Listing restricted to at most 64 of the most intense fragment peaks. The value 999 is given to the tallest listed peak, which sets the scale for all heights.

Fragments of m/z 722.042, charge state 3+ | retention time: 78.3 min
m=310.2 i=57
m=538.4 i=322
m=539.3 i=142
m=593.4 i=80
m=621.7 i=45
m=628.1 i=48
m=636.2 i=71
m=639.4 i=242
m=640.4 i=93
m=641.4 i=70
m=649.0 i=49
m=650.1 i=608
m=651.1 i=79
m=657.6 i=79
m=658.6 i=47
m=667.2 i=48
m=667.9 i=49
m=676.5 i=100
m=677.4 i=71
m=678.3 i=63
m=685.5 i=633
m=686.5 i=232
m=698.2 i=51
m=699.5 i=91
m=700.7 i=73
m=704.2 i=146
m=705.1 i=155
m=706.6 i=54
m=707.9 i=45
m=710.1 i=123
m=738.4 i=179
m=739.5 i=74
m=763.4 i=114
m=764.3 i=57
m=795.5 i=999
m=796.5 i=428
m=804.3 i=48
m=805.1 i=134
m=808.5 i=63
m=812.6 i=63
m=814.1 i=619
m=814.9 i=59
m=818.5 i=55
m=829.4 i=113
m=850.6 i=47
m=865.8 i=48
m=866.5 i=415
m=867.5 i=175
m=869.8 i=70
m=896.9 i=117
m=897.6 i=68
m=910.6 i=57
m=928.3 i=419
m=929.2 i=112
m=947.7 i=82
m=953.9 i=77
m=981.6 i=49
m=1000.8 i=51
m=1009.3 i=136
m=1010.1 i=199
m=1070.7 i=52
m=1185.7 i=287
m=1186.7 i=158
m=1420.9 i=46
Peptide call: DGSLNAGTLVAADIAGVTEVYK (99%)
Mods: none | Theoretical neutral mass: 2163.1059 Da | Share of listed intensity explained: 72% | Cleavages seen: 11 of 21 | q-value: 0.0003 | Taxon: Butyrivibrio fibrisolvens | Precursor neutral mass: 2163.104 Da
What each peak is: y2+ 310.2; y4+ 538.4; y5+ 639.4; y6+ 738.4; y7+ 795.5; y8+ 866.5; y18++ 896.9; b9+ 829.4; b12+ 1070.7; b13+ 1185.7; b13++ 593.4; b14++ 650.1; b15++ 685.5; b17++ 763.4; b18++ 814.1; b20++ 928.3; b21++ 1009.3; b11-H2O+ 981.6; b15-H2O++ 676.5; b16-H2O++ 705.1; b18-H2O++ 805.1; y4+ isotope 539.3; y5+ isotope 640.4; y6+ isotope 739.5; y7+ isotope 796.5; y8+ isotope 867.5; b13+ isotope 1186.7

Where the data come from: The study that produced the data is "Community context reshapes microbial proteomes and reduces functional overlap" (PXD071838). Digestion protease: trypsin. Fragmentation by CID. The fragment scans are low resolution (about ±0.5 m/z).